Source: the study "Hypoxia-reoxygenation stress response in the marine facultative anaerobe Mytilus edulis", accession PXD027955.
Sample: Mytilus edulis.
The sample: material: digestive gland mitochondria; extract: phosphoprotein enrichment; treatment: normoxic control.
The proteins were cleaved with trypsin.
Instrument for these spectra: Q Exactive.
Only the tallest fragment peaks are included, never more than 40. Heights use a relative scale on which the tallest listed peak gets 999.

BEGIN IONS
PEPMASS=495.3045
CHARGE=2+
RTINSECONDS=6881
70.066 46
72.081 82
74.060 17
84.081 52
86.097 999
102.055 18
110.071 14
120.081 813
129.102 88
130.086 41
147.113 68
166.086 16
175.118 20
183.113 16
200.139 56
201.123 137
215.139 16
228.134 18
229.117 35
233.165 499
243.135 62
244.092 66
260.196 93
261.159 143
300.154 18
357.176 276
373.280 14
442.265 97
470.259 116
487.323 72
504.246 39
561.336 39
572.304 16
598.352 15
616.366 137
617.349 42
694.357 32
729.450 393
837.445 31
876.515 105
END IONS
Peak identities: 147.113 -> y1; 260.196 -> y2; 373.280 -> y3; 487.323 -> y4; 616.366 -> y5; 729.450 -> y6; 876.515 -> y7; 261.159 -> b2; 129.102 -> y1-H2O; 130.086 -> y1-NH3; 598.352 -> y5-H2O; 233.165 -> a2; 200.139 -> internal NI-CO; 215.139 -> internal LE-CO; 228.134 -> internal NI; 243.135 -> internal LE; 244.092 -> internal EN; 357.176 -> internal LEN; 470.259 -> internal LENI; 504.246 -> internal FLEN; 84.081 -> immonium K-NH3; 86.097 -> immonium L/I; 102.055 -> immonium E; 120.081 -> immonium F
Best hit: LFLENILK (confidence 0.99)
Modified residues: none
Elemental formula: C48H80N10O12
Monoisotopic mass: 988.5957 Da
Mass error: -1.3 ppm
Matched intensity: 86%
Backbone bonds with an ion: 7 of 7
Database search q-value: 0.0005